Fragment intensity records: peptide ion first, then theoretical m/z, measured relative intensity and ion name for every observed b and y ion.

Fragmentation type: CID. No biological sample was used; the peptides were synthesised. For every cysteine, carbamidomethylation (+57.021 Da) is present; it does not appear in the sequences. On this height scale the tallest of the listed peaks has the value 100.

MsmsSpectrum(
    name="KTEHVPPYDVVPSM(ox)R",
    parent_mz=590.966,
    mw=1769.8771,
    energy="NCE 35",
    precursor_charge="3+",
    mz=[248.629, 253.623, 303.157, 395.216, 409.186, 476.748, 496.251, 506.239, 534.261, 540.263, 583.796, 595.320, 605.308, 633.330, 638.324, 681.856, 692.373, 704.376, 771.375, 798.890, 819.403, 821.898, 952.489, 982.466, 1067.516, 1166.584, 1265.652],
    intensity=[1.0, 7.0, 3.0, 1.0, 2.0, 8.0, 2.0, 67.0, 22.0, 4.0, 32.0, 3.0, 11.0, 100.0, 1.0, 1.0, 2.0, 7.0, 2.0, 1.0, 4.0, 4.0, 1.0, 1.0, 2.0, 2.0, 2.0],
    ion=["b4(2+)", "y4(2+)", "y5(2+)", "b7(2+)", "y3", "b8(2+)", "b4", "y4", "b9(2+)", "y9(2+)", "b10(2+)", "b5", "y5", "b11(2+)", "y11(2+)", "b12(2+)", "b6", "y6", "y13(2+)", "b14(2+)", "y7", "y14(2+)", "b8", "y8", "b9", "b10", "b11"]
)

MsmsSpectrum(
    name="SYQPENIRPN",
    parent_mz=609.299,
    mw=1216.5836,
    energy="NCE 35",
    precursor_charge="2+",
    mz=[251.103, 379.161, 386.215, 420.222, 476.214, 484.251, 499.299, 565.783, 719.299, 742.384, 832.384, 839.437, 967.496],
    intensity=[8.0, 15.0, 44.0, 2.0, 1.0, 29.0, 4.0, 5.0, 3.0, 1.0, 19.0, 100.0, 3.0],
    ion=["b2", "b3", "y3", "y7(2+)", "b4", "y8(2+)", "y4", "y9(2+)", "b6", "y6", "b7", "y7", "y8"]
)

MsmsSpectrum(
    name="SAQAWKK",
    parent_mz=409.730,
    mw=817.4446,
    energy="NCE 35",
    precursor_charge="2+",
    mz=[147.113, 159.076, 275.208, 287.135, 330.695, 336.677, 358.172, 366.214, 461.287, 532.324, 544.251, 660.383, 672.346, 731.420],
    intensity=[23.9, 34.8, 13.0, 16.3, 58.7, 3.3, 26.1, 35.9, 40.2, 100.0, 28.3, 78.3, 10.9, 2.2],
    ion=["y1", "b2", "y2", "b3", "y5(2+)", "b6(2+)", "b4", "y6(2+)", "y3", "y4", "b5", "y5", "b6", "y6"]
)

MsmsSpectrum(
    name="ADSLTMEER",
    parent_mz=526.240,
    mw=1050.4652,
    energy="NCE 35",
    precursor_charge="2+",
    mz=[175.119, 187.071, 274.103, 304.162, 387.187, 433.204, 488.235, 490.721, 564.245, 619.276, 665.292, 748.318, 778.376, 865.408, 877.361],
    intensity=[3.1, 6.2, 6.2, 9.4, 10.9, 29.7, 14.1, 3.1, 40.6, 7.8, 100.0, 4.7, 12.5, 25.0, 4.7],
    ion=["y1", "b2", "b3", "y2", "b4", "y3", "b5", "y8(2+)", "y4", "b6", "y5", "b7", "y6", "y7", "b8"]
)